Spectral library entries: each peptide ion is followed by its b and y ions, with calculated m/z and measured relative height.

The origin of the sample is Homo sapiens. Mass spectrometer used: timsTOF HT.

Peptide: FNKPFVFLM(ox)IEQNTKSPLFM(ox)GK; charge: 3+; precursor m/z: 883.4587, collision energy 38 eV
• 262.119,80% <b(2)>
• 390.214,84% <b(3)>
• 498.238,47% <y(4)>
• 512.778,54% <y(9)^2>
• 633.829,45% <y(11)^2>
• 634.335,38% <b(5)>
• 698.350,72% <y(12)^2>
• 708.375,39% <y(6)>
• 733.403,66% <b(6)>
• 795.407,47% <y(7)>
• 828.410,40% <y(14)^2>
• 863.437,23% <b(14)^2>
• 880.472,42% <b(7)>
• 923.502,100% <y(8)>
• 958.486,41% <y(16)^2>
• 993.556,37% <b(8)>
• 1024.550,38% <y(9)>
• 1081.555,39% <y(18)^2>
• 1130.081,68% <y(19)^2>
• 1138.593,38% <y(10)>
• 1140.591,41% <b(9)>
• 1194.129,63% <y(20)^2>
• 1251.150,27% <y(21)^2>
• 1253.675,40% <b(10)>
• 1266.651,29% <y(11)>

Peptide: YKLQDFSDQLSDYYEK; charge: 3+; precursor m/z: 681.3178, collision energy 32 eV
• 276.155,11% <y(2)>
• 292.166,24% <b(2)>
• 398.205,10% <b(6)^2>
• 402.674,16% <y(6)^2>
• 405.250,14% <b(3)>
• 439.219,13% <y(3)>
• 441.721,13% <b(7)^2>
• 459.216,12% <y(7)^2>
• 499.235,16% <b(8)^2>
• 523.245,9% <y(8)^2>
• 533.308,9% <b(4)>
• 563.264,11% <b(9)^2>
• 602.282,15% <y(4)>
• 619.806,12% <b(10)^2>
• 624.275,6% <y(10)^2>
• 648.335,14% <b(5)>
• 663.322,15% <b(11)^2>
• 697.809,8% <y(11)^2>
• 717.309,23% <y(5)>
• 720.836,15% <b(12)^2>
• 795.404,17% <b(6)>
• 802.367,11% <b(13)^2>
• 804.341,100% <y(6)>
• 819.352,14% <y(13)^2>
• 875.894,9% <y(14)^2>
• 882.436,22% <b(7)>
• 917.425,53% <y(7)>
• 939.941,8% <y(15)^2>
• 997.463,12% <b(8)>
• 1045.484,13% <y(8)>
• 1125.521,25% <b(9)>
• 1160.511,11% <y(9)>
• 1238.605,6% <b(10)>
• 1247.543,8% <y(10)>
• 1440.664,4% <b(12)>

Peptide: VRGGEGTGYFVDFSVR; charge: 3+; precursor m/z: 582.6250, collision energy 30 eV
• 313.198,11% <b(3)>
• 329.169,36% <b(7)^2>
• 357.680,25% <b(8)^2>
• 361.219,16% <y(3)>
• 361.695,37% <y(6)^2>
• 435.229,38% <y(7)^2>
• 439.212,18% <b(9)^2>
• 499.262,31% <b(5)>
• 508.288,90% <y(4)>
• 512.746,27% <b(10)^2>
• 556.284,37% <b(6)>
• 562.280,29% <b(11)^2>
• 623.315,83% <y(5)>
• 624.306,19% <y(11)^2>
• 657.331,28% <b(7)>
• 714.353,100% <b(8)>
• 722.383,50% <y(6)>
• 869.452,73% <y(7)>
• 877.416,63% <b(9)>
• 1024.485,20% <b(10)>
• 1032.515,25% <y(8)>
• 1089.536,16% <y(9)>
• 1123.553,8% <b(11)>
• 1238.580,11% <b(12)>

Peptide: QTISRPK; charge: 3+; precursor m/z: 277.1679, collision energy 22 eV
• 244.153,16% <y(4)^2>
• 244.166,24% <y(2)>
• 293.669,26% <b(5)^2>
• 400.267,16% <y(3)>
• 487.299,100% <y(4)>
• 600.383,25% <y(5)>
• 701.430,10% <y(6)>

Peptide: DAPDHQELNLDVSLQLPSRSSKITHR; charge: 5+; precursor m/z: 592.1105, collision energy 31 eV
• 284.124,19% <b(3)>
• 413.226,41% <y(3)>
• 453.701,47% <b(8)^2>
• 526.310,39% <y(4)>
• 536.210,30% <b(5)>
• 536.305,38% <y(9)^2>
• 584.831,48% <y(10)^2>
• 641.373,32% <y(11)^2>
• 705.402,66% <y(12)^2>
• 741.437,19% <y(6)>
• 761.944,21% <y(13)^2>
• 793.311,62% <b(7)>
• 805.460,100% <y(14)^2>
• 854.995,29% <y(15)^2>
• 906.395,36% <b(8)>
• 912.508,15% <y(16)^2>
• 969.050,33% <y(17)^2>
• 1020.438,20% <b(9)>
• 1026.071,24% <y(18)^2>

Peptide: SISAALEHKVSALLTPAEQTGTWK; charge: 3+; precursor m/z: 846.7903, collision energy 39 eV
• 288.155,48% <b(3)>
• 359.193,23% <b(4)>
• 430.230,30% <b(5)>
• 509.254,79% <y(9)^2>
• 559.777,100% <y(10)^2>
• 592.309,34% <y(5)>
• 597.828,55% <b(12)^2>
• 654.370,72% <b(13)^2>
• 710.912,61% <b(14)^2>
• 720.367,33% <y(6)>
• 761.435,81% <b(15)^2>
• 809.415,29% <b(8)>
• 849.410,38% <y(7)>
• 998.529,74% <y(18)^2>
• 1017.500,77% <y(9)>
• 1036.579,47% <b(10)>
• 1090.589,60% <y(20)^2>
• 1118.548,24% <y(10)>
• 1169.624,30% <y(22)^2>
• 1196.629,56% <b(23)^2>
• 1231.632,30% <y(11)>
• 1502.785,25% <y(14)>

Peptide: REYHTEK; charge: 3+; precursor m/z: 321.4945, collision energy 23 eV
• 276.155,33% <y(2)>
• 286.151,36% <b(2)>
• 293.640,54% <b(4)^2>
• 344.164,36% <b(5)^2>
• 377.203,27% <y(3)>
• 408.685,46% <b(6)^2>
• 449.214,100% <b(3)>
• 514.262,17% <y(4)>
• 586.273,35% <b(4)>
• 677.325,20% <y(5)>

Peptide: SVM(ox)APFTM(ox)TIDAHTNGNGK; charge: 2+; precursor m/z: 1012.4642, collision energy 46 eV
• 318.177,85% <y(3)>
• 334.143,30% <b(3)>
• 375.199,40% <y(4)>
• 405.180,38% <b(4)>
• 489.242,100% <y(5)>
• 590.289,59% <y(6)>
• 727.348,51% <y(7)>
• 750.349,60% <b(7)>
• 798.385,46% <y(8)>
• 897.384,52% <b(8)>
• 913.412,42% <y(9)>
• 1026.496,65% <y(10)>
• 1111.516,34% <b(10)>
• 1274.579,65% <y(12)>
• 1375.627,77% <y(13)>
• 1522.695,28% <y(14)>

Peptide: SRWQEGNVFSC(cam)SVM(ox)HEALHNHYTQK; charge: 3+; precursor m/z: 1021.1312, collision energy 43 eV
• 539.282,45% <y(4)>
• 556.286,76% <y(9)^2>
• 687.321,100% <b(5)>
• 769.346,74% <b(13)^2>
• 858.385,46% <b(7)>
• 927.443,42% <y(7)>
• 975.915,76% <b(16)^2>
• 1011.433,99% <b(17)^2>
• 1188.036,59% <y(20)^2>
• 1191.554,29% <b(10)>
• 1262.056,52% <b(21)^2>
• 1394.111,48% <b(23)^2>

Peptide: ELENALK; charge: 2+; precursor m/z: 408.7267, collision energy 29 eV
• 243.134,75% <b(2)>
• 260.197,80% <y(2)>
• 331.234,34% <y(3)>
• 445.277,100% <y(4)>
• 574.320,43% <y(5)>
• 687.404,57% <y(6)>

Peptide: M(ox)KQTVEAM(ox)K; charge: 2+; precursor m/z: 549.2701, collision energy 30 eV
• 365.185,100% <y(3)>
• 494.228,39% <y(4)>
• 593.296,31% <y(5)>
• 604.312,37% <b(5)>
• 694.344,31% <y(6)>
• 804.392,44% <b(7)>
• 822.403,43% <y(7)>
• 951.427,29% <b(8)>

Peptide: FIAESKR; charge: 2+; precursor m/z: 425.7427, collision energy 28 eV
• 303.214,27% <y(2)>
• 332.197,15% <b(3)>
• 390.246,24% <y(3)>
• 519.289,21% <y(4)>
• 590.326,100% <y(5)>
• 703.410,38% <y(6)>

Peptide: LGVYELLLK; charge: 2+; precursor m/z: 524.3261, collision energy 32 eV
• 260.197,13% <y(2)>
• 270.181,19% <b(3)>
• 373.281,24% <y(3)>
• 433.245,7% <b(4)>
• 486.365,13% <y(4)>
• 562.287,31% <b(5)>
• 615.408,52% <y(5)>
• 675.371,30% <b(6)>
• 778.471,100% <y(6)>
• 788.455,12% <b(7)>
• 877.539,26% <y(7)>
• 934.561,55% <y(8)>